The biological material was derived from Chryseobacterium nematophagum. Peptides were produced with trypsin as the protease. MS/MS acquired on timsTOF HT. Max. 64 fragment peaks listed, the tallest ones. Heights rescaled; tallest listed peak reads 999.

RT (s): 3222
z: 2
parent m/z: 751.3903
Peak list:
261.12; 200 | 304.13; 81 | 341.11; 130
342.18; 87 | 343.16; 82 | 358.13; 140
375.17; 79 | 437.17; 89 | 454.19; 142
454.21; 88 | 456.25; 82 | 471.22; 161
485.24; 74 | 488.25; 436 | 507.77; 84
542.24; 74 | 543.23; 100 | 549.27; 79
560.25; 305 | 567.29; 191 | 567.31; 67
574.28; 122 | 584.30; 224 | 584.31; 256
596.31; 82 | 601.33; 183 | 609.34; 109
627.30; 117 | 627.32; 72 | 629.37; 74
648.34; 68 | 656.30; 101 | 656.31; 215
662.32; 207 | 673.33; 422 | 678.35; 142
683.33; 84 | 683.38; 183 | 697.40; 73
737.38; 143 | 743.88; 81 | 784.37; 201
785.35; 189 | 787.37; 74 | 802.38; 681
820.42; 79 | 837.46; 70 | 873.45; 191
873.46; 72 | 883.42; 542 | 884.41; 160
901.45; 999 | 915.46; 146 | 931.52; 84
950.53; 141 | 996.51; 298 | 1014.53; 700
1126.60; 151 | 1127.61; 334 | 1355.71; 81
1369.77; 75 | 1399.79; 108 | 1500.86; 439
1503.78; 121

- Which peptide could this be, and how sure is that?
  1. M(+15.99)GLNQLEVILNNQ (0.99)

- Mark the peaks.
  261.12 is y2, 358.13 is y3-NH3, 375.17 is y3, 471.22 is y4-NH3, 488.25 is y4, 542.24 is b5-H2O, 543.23 is b5-NH3, 560.25 is b5, 584.30 is y5-NH3, 601.33 is y5, 609.34 is b6-CH4SO, 656.31 is b6-NH3, 673.33 is b6, 683.38 is y6-NH3, 784.37 is b7-H2O, 785.35 is b7-NH3, 802.38 is b7, 873.45 is a8, 901.45 is b8, 950.53 is b9-CH4SO, 1014.53 is b9, 1127.61 is b10, 1355.71 is b12

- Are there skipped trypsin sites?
  None present.

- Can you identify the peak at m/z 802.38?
  The m/z 802.38 peak is b7, meaning the first 7 residues (MGLNQLE), charge 1+.

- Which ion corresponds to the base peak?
  For m/z 901.45, the assignment is b8: the first 8 residues (MGLNQLEV), charge 1+.

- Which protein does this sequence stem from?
  SRPBCC domain-containing protein (D1632_03070, A0A3M7LDZ8), residues 151 to 163.